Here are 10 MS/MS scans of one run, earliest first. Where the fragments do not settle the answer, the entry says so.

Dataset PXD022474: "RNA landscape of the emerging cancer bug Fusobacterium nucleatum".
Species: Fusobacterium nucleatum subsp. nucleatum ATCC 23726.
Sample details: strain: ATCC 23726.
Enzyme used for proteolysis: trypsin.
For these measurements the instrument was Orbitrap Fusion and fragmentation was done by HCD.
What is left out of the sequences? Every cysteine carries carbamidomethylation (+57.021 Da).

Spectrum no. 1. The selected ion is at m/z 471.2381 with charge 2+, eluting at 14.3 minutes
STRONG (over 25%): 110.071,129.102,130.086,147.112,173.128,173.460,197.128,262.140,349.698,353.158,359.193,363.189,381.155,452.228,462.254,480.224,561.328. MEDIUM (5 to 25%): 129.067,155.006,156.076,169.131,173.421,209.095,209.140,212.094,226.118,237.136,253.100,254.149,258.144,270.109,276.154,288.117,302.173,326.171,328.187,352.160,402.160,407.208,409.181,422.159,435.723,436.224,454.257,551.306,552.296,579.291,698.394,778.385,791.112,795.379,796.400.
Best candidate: AGDHVVTDK (prob. 0.99)
Calculated monoisotopic mass: 940.4614 Da
Precursor mass error: +0.3 ppm
Peak annotations: 129.102 = y1-H2O, 147.112 = y1, 480.224 = b5, 130.086 = y1-NH3, 452.228 = a5, 381.155 = b4, 363.189 = y3, 353.158 = a4, 262.140 = y2, 462.254 = y4, 349.698 = y6²⁺, 561.328 = y5, 110.071 = immonium H, 579.291 = b6, 407.208 = y7²⁺, 435.723 = y8²⁺, 698.394 = y6, 129.067 = b2, 237.136 = int(HV), 209.140 = int(HV-CO), 795.379 = b8, 796.400 = y7-NH3

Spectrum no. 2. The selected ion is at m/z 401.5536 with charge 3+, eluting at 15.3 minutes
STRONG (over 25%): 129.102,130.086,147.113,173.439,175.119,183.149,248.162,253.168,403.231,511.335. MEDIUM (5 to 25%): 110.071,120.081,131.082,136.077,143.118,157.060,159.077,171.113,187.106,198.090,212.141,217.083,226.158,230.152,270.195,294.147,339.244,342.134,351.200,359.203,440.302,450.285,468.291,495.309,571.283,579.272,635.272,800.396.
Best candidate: KPIKTPEDM[+15.9949]K (prob. 0.90)
Calculated monoisotopic mass: 1201.6377 Da
Precursor mass error: +1.1 ppm
Peak annotations: 129.102 = y1-H2O, 147.113 = y1, 130.086 = y1-NH3, 230.152 = y2-CH4SO, 635.272 = y5, 294.147 = y2, 226.158 = b2, 339.244 = b3

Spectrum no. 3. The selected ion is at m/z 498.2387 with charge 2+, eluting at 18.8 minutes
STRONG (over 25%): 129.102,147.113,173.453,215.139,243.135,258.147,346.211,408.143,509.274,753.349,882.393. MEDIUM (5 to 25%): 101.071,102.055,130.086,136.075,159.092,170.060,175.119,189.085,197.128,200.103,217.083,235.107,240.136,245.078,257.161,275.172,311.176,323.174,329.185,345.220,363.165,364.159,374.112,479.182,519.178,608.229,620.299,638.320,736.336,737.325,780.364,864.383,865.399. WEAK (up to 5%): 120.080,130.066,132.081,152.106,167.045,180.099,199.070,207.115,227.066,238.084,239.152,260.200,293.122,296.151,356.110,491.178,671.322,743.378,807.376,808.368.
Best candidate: LEDEYAQK (prob. 0.99)
Calculated monoisotopic mass: 994.4607 Da
Precursor mass error: +2.1 ppm
Peak annotations: 215.139 = a2, 753.349 = y6, 882.393 = y7, 346.211 = y3, 243.135 = b2, 258.147 = y2-NH3, 129.102 = y1-H2O, 147.113 = y1, 408.143 = int(DEY), 509.274 = y4, 275.172 = y2, 245.078 = int(ED), 638.320 = y5, 136.075 = immonium Y, 257.161 = y2-H2O, 479.182 = int(DEYA), 102.055 = immonium E, 130.086 = y1-NH3, 864.383 = y7-H2O, 217.083 = int(ED-CO), 363.165 = int(YAQ), 200.103 = int(AQ), 620.299 = y5-H2O, 235.107 = int(YA), 329.185 = y3-NH3, 101.071 = immonium Q, 227.066 = int(ED-H2O), 207.115 = int(YA-CO)

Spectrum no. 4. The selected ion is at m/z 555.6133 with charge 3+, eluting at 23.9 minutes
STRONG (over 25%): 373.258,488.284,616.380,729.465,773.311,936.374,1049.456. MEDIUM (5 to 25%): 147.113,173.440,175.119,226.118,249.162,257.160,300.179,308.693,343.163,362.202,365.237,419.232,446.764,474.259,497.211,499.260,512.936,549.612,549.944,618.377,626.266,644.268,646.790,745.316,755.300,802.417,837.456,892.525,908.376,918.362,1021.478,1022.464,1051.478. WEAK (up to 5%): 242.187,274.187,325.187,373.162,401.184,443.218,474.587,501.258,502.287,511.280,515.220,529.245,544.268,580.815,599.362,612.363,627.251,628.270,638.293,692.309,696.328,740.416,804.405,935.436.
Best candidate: EDRNEEYLKDVVR (prob. 0.99)
Calculated monoisotopic mass: 1663.8166 Da
Precursor mass error: +0.9 ppm
Peak annotations: 488.284 = y4, 616.380 = y5, 773.311 = b6, 936.374 = b7, 729.465 = y6, 373.258 = y3, 1049.456 = b8, 644.268 = b5, 175.119 = y1, 549.944 = precursor-NH3³⁺, 308.693 = y5²⁺, 892.525 = y7, 549.612 = precursor-H2O³⁺, 908.376 = a7, 474.259 = y11³⁺, 300.179 = y5-NH3²⁺, 646.790 = b10²⁺, 745.316 = a6, 446.764 = y7²⁺, 755.300 = b6-H2O, 918.362 = b7-H2O, 365.237 = y6²⁺, 497.211 = b4-H2O, 257.160 = y2-NH3, 515.220 = b4, 274.187 = y2, 511.280 = y8²⁺, 242.187 = int(LK), 599.362 = y5-NH3, 401.184 = b3, 502.287 = y8-H2O²⁺, 696.328 = b11²⁺

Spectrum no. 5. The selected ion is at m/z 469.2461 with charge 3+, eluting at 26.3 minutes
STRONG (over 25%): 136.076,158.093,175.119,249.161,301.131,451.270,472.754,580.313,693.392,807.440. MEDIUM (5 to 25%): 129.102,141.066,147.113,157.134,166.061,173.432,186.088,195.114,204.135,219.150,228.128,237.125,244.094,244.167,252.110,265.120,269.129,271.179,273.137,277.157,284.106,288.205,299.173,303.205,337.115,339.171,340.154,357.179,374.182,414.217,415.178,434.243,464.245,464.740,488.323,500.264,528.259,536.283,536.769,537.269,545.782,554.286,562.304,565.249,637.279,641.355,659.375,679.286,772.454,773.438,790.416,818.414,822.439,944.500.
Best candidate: NALYHNIEYLR (prob. 0.99)
Calculated monoisotopic mass: 1404.7150 Da
Precursor mass error: +1.0 ppm
Peak annotations: 807.440 = y6, 136.076 = immonium Y, 451.270 = y3, 580.313 = y4, 472.754 = y7²⁺, 158.093 = a2, 301.131 = int(YH), 693.392 = y5, 249.161 = int(LY-CO), 175.119 = y1, 944.500 = y7, 357.179 = int(NIE), 554.286 = y8²⁺, 562.304 = y4-H2O, 186.088 = b2, 252.110 = int(HN), 273.137 = int(YH-CO), 790.416 = y6-NH3, 415.178 = int(YHN), 288.205 = y2, 464.245 = y7-NH3²⁺, 414.217 = int(LYH), 271.179 = a3, 277.157 = int(LY), 434.243 = y3-NH3, 528.259 = int(LYHN), 299.173 = b3, 339.171 = int(NIE-H2O)

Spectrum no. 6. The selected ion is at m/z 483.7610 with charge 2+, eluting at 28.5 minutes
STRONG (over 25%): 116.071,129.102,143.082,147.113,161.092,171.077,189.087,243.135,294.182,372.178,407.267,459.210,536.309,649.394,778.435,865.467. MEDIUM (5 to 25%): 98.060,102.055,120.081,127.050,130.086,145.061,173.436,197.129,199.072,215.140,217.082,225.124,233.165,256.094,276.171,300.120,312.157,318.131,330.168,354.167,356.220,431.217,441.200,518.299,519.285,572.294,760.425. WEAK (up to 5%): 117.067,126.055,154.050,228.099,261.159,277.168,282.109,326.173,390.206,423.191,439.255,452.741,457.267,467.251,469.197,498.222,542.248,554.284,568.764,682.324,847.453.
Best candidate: TSEIEIFK (prob. 0.99)
Calculated monoisotopic mass: 965.5070 Da
Precursor mass error: +0.5 ppm
Peak annotations: 161.092 = a2, 294.182 = y2, 189.087 = b2, 243.135 = int(EI), 649.394 = y5, 372.178 = int(EIE), 407.267 = y3, 778.435 = y6, 536.309 = y4, 147.113 = y1, 171.077 = b2-H2O, 459.210 = int(SEIE), 865.467 = y7, 129.102 = y1-H2O, 217.082 = int(SE), 215.140 = int(EI-CO), 300.120 = b3-H2O, 102.055 = immonium E, 354.167 = int(EIE-H2O), 130.086 = y1-NH3, 120.081 = immonium F, 225.124 = int(EI-H2O), 356.220 = int(IEI), 330.168 = int(SEI), 276.171 = y2-H2O, 518.299 = y4-H2O, 760.425 = y6-H2O, 318.131 = b3, 199.072 = int(SE-H2O), 233.165 = int(IF-CO), 431.217 = b4, 312.157 = int(SEI-H2O), 519.285 = y4-NH3, 261.159 = int(IF), 847.453 = y7-H2O, 390.206 = int(EIF), 542.248 = b5-H2O

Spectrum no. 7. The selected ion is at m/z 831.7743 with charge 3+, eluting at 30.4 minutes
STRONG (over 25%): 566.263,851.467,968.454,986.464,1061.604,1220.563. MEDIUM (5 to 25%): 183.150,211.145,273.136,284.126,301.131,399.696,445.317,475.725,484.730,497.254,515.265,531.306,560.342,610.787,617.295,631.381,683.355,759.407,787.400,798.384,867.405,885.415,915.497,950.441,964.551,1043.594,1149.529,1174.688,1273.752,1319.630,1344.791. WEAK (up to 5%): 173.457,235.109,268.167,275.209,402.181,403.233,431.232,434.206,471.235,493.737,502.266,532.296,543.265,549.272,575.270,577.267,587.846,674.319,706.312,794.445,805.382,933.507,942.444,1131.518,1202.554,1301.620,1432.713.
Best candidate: HYTLPADSTYAVLPIGYADGLKK (prob. 0.99)
Calculated monoisotopic mass: 2492.2951 Da
Precursor mass error: +2.4 ppm
Peak annotations: 1061.604 = y10, 968.454 = b9-H2O, 851.467 = y8, 1220.563 = b11, 566.263 = b10-H2O²⁺, 986.464 = b9, 1174.688 = y11, 515.265 = b4, 484.730 = b9-H2O²⁺, 445.317 = y4, 1319.630 = b12, 531.306 = y10²⁺, 183.150 = int(LP-CO), 798.384 = b7, 301.131 = b2, 964.551 = y9, 1273.752 = y12, 617.295 = int(PIGYAD), 284.126 = int(PAD), 631.381 = y6, 867.405 = b8-H2O, 1149.529 = b10, 1043.594 = y10-H2O, 497.254 = b4-H2O, 273.136 = a2, 211.145 = int(LP), 560.342 = y5, 683.355 = b6, 885.415 = b8, 610.787 = b11²⁺, 1344.791 = y13, 399.696 = b7²⁺, 794.445 = y7, 275.209 = y2, 434.206 = b8-H2O²⁺, 1432.713 = b13, 1202.554 = b11-H2O, 235.109 = int(YA), 402.181 = b3, 268.167 = int(PIG), 575.270 = b10²⁺, 1131.518 = b10-H2O, 587.846 = y11²⁺, 502.266 = int(PIGYA), 431.232 = int(PIGY), 493.737 = b9²⁺, 1301.620 = b12-H2O

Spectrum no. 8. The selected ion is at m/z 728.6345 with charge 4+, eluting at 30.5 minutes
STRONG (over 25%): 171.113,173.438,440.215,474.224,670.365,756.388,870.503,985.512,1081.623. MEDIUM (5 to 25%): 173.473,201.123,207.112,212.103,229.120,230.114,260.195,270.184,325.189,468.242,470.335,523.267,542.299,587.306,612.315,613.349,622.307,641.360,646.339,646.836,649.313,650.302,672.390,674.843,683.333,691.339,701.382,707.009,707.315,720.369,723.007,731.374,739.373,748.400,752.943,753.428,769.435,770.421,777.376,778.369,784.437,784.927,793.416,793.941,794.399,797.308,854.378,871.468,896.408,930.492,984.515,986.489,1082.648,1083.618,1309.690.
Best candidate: IDKGLNDLDADGVQTM[+15.9949]KPNPTLADLLK (prob. 0.90)
Calculated monoisotopic mass: 2910.5008 Da
Precursor mass error: +2.8 ppm
Peak annotations: 670.365 = y12-NH3²⁺, 1081.623 = y10, 756.388 = b7, 871.468 = y16²⁺, 784.927 = y14-NH3²⁺, 984.515 = b9, 260.195 = y2, 739.373 = b7-NH3, 201.123 = a2, 784.437 = y14-H2O²⁺, 778.369 = b15²⁺, 229.120 = b2, 641.360 = b6

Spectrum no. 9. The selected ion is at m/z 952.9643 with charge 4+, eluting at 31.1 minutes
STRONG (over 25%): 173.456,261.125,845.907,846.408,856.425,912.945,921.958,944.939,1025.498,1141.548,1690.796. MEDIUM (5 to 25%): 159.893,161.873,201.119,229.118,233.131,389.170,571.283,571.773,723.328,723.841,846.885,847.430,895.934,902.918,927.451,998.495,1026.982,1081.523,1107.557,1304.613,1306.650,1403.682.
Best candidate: VIRDEAGDAVDYVVEQPYVPFGNNDDRTDELAVK (prob. 0.60); anything else (prob. 0.40)
Peak annotations: 1141.548 = b11, 846.408 = y15²⁺+i, 1025.498 = y18²⁺, 845.907 = y15²⁺, 1690.796 = y15, 856.425 = b8, 1304.613 = b12, 1403.682 = b13, 927.451 = b9, 571.283 = b11²⁺, 723.841 = y13²⁺

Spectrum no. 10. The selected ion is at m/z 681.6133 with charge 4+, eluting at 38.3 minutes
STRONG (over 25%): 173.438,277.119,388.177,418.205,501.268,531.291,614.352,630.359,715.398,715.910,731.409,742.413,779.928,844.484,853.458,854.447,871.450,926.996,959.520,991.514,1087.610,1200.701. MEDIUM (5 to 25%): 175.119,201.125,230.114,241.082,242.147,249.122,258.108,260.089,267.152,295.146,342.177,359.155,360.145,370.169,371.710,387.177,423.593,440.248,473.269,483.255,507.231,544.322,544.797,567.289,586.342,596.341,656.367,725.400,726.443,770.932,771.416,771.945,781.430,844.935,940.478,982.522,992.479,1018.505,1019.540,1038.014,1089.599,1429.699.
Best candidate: KSGDLLQEFFETQIKDITVLNER (prob. 0.99)
Calculated monoisotopic mass: 2722.4178 Da
Precursor mass error: +2.3 ppm
Peak annotations: 501.268 = b5, 531.291 = y4, 614.352 = b6, 731.409 = y6, 959.520 = y8, 1087.610 = y9, 853.458 = y14²⁺, 630.359 = y5, 844.484 = y7, 871.450 = b8, 418.205 = y3, 742.413 = b7, 715.398 = y12²⁺, 926.996 = y15²⁺, 277.119 = int(EF), 1200.701 = y10, 779.928 = y13²⁺, 991.514 = y16²⁺, 388.177 = b4, 1018.505 = b9, 230.114 = int(TQ), 175.119 = y1, 656.367 = y11-NH3²⁺, 940.478 = b16²⁺, 267.152 = int(FF-CO), 249.122 = int(EF-CO), 770.932 = y13-H2O²⁺, 258.108 = int(QE), 473.269 = a5, 596.341 = b6-H2O, 982.522 = y16-H2O²⁺, 359.155 = int(ETQ), 771.416 = y13-NH3²⁺, 260.089 = int(SGD), 844.935 = y14-NH3²⁺, 483.255 = b5-H2O, 370.169 = b4-H2O, 295.146 = int(FF), 201.125 = int(TV), 371.710 = b7²⁺